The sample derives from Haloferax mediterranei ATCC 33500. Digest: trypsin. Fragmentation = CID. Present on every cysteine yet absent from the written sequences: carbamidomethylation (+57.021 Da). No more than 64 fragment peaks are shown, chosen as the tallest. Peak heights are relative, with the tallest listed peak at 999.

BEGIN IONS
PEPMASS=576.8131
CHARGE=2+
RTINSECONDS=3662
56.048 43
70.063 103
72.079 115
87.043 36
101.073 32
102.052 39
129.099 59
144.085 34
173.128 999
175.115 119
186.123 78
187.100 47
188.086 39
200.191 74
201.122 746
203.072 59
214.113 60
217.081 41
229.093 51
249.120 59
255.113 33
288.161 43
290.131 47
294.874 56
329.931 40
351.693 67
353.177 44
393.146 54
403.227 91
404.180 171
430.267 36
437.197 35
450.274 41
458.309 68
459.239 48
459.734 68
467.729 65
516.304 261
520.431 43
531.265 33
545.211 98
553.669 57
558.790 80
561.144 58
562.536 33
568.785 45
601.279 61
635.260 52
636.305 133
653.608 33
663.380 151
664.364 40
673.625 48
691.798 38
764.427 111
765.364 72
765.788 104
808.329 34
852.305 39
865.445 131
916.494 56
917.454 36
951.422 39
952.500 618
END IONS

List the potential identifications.
TVSTTFLIDR - 0.99

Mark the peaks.
175.115 = y1, 403.227 = y3, 516.304 = y4, 663.380 = y5, 764.427 = y6, 952.500 = y8, 201.122 = b2, 173.128 = a2, 249.120 = int(TF), 290.131 = int(STT), 437.197 = int(STTF), 72.079 = immonium V

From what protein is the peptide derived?
Phosphoglucomutase (pmm, I3R131), residues 278 to 287.